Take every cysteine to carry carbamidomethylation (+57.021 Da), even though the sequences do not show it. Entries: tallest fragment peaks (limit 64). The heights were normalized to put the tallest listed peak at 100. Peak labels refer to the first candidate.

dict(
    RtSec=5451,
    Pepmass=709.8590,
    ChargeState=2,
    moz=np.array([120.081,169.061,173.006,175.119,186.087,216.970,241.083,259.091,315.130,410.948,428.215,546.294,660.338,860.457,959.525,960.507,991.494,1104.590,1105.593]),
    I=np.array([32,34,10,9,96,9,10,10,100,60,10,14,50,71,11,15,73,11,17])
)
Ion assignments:
169.061,b2-NH3
175.119,y1
186.087,b2
315.130,b3
428.215,b4
546.294,y5
660.338,y6
860.457,y8
991.494,y9
1104.590,y10
Top hit: GQEIMSINGTNVR (99%)
Modified residues: none
Calculated monoisotopic mass: 1417.6984 Da
Precursor mass error: +3.6 ppm
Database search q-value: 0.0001
Protein: PDZ domain-containing protein (THAPSDRAFT_21595, B8BWS4)
Protein positions: 880-892
Residues the ladder does not order: G1-Q2, S6-I7, G9-V12

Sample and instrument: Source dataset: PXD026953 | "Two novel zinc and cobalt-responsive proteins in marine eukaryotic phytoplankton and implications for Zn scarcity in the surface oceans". Protein digestion was performed with trypsin. For these measurements the instrument was Q Exactive.